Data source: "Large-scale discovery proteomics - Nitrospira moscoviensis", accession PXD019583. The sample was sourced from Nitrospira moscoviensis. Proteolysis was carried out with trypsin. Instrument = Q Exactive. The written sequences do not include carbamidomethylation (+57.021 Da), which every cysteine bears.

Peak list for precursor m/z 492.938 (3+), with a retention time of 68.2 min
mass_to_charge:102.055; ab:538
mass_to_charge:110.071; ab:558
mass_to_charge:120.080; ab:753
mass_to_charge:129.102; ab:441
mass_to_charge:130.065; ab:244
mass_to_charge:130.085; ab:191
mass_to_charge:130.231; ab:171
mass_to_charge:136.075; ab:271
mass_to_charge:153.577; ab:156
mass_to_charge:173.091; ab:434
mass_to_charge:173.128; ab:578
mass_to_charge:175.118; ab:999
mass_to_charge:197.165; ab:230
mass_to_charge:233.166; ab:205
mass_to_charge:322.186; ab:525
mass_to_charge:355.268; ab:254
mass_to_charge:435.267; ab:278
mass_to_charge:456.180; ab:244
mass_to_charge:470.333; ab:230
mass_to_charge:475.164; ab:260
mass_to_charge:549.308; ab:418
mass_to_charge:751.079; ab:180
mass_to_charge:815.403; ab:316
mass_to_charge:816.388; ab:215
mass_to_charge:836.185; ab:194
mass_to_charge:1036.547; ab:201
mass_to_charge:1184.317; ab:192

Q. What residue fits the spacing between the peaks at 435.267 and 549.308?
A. The two peaks differ by 114.041; this matches asparagine (N), residue mass 114.043.

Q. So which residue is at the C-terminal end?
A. Arginine (R)

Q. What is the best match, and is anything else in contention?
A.
* KLISEEDLNLFR (99%)

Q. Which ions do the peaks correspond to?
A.
mz,ion
175.118,y(1)
120.080,immonium F
102.055,immonium E
322.186,y(2)
549.308,y(4)
815.403,b(7)
435.267,y(3)
355.268,b(3)

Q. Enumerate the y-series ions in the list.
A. y1, y2, y3 and y4.